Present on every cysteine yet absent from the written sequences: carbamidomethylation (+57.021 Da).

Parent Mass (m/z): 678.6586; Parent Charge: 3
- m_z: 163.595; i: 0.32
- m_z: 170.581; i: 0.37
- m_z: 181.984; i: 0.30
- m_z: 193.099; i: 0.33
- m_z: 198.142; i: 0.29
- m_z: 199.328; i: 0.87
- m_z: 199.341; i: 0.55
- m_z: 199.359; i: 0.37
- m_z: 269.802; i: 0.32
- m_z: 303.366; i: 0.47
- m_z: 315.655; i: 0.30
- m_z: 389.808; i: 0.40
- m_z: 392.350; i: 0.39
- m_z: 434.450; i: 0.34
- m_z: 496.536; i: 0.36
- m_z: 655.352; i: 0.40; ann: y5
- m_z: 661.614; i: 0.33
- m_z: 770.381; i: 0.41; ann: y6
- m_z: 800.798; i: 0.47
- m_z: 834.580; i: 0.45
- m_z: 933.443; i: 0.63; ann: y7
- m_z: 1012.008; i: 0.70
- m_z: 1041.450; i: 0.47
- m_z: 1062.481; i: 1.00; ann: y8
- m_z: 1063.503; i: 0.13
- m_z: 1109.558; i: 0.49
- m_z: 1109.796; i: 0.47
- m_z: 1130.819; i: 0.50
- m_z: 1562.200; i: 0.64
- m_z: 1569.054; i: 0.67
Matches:
1) VCQSIGDLVEYDYFGLR (highly likely, 90%)
Mods: only the fixed ones
Elemental formula: C91H136N22O29S
Precursor mass error: -1.2 ppm
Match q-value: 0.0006

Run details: Organism: Schistosoma mansoni. Sample conditions: material: esophageal fragment of adult worm; time: adult, 45 days after mouse infection. Enzyme used for proteolysis: trypsin. The instrument in this experiment was Q Exactive HF.